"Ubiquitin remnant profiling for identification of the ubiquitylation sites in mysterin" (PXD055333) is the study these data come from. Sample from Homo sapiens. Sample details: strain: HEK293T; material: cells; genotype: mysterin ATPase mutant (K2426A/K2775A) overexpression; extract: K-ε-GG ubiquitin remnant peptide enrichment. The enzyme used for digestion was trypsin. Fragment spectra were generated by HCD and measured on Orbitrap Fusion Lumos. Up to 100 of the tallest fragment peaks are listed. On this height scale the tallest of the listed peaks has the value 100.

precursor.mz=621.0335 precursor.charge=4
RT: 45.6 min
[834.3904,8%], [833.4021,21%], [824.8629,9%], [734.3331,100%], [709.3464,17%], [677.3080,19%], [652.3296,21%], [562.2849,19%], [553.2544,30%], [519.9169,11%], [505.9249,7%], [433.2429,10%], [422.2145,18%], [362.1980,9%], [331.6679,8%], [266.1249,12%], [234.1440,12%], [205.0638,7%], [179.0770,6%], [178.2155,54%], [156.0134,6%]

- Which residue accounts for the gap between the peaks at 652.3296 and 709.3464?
  The match is glycine (G): gap 57.0168, residue mass 57.0215.

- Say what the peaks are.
  234.1440 [y(2) +SK], 362.1980 [y(3) +Q], 433.2429 [y(4) +A], 562.2849 [y(5) +E], 677.3080 [y(6) +D], 734.3331 [y(7) +G], 833.4021 [y(8) +V], 266.1249 [b(2) +HQ], 422.2145 [b(4) +GV], 553.2544 [b(5) +M], 652.3296 [b(6) +V], 709.3464 [b(7) +G], 824.8629 [b(14)(2+)], 205.0638 [GM[Oxidation] internal]

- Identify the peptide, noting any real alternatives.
  HQGVMVGM[Oxidation]GQK[GG]DSYVGDEAQSK
Estimated probability: 99%

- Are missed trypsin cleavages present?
  No missed sites.

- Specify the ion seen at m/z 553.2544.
  It is b(5) at m/z 553.2544: the first 5 residues (HQGVM), charge 1+.

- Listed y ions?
  y2, y3, y4, y5, y6, y7 and y8.